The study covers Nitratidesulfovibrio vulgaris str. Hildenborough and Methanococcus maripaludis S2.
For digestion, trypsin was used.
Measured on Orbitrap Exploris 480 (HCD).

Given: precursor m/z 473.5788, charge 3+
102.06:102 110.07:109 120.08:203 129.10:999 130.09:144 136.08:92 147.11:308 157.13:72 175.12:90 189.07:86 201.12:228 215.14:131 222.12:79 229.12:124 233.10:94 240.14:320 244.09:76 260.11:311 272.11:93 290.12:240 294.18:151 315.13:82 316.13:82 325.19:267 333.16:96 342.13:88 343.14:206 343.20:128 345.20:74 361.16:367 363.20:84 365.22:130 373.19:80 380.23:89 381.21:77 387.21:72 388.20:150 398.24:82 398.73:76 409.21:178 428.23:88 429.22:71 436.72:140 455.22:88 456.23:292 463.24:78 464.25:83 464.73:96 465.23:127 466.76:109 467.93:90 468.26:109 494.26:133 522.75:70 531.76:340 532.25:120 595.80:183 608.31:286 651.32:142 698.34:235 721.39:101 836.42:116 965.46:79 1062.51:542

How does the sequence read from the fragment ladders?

Since the precursor at m/z 473.5788 has charge 3+, its neutral mass is 1417.715 Da.

y series, reading in from the C-terminus, initial value water plus a proton (19.018):
y1 147.11: +128.09 = K
y2 294.18: +147.07 = F
y3 365.22: +71.04 = A
y4 494.26: +129.04 = E
y5 608.31: +114.05 = N
y6 721.39: +113.08 = L/I
y7 836.42: +115.03 = D
y8 965.46: +129.04 = E
y9 1062.51: +97.05 = P
Taking the last y ion from MH+ leaves 356.21 = a gap of unknown composition

The b ions, taken from the N-terminus, build up from a proton (1.007):
b2 229.12: +228.11 = possibly D + L/I, or E + V, or M + P (order not shown)
b? 698.34: +469.22 = a gap of unknown composition

From b 229.12, y 1062.51 and the neutral mass: 128.10 = K

From these steps alone: <228.11>KPEDLNEAFK. I and L are not distinguished.

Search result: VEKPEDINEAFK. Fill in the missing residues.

228.11 Da is VE, whose residues add up to 228.111.
The peptide's calculated mass is 1417.709 Da.

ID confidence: 99%
Peak labels: 147.11 -> y(1) +K, 294.18 -> y(2) +F, 365.22 -> y(3) +A, 494.26 -> y(4) +E, 608.31 -> y(5) +N, 721.39 -> y(6) +I, 836.42 -> y(7) +D, 965.46 -> y(8) +E, 1062.51 -> y(9) +P, 531.76 -> y(9) 2+, 595.80 -> y(10) 2+ +K, 229.12 -> b(2) +VE, 698.34 -> b(6), 463.24 -> b(8) 2+ +IN, 129.10 -> y(1)-H2O, 130.09 -> y(1)-NH3, 522.75 -> y(9)-H2O 2+, 651.32 -> y(11)-H2O 2+, 201.12 -> a(2), 315.13 -> int(NEA), 342.13 -> int(PED), 455.22 -> int(PEDI), 102.06 -> imm(E), 120.08 -> imm(F)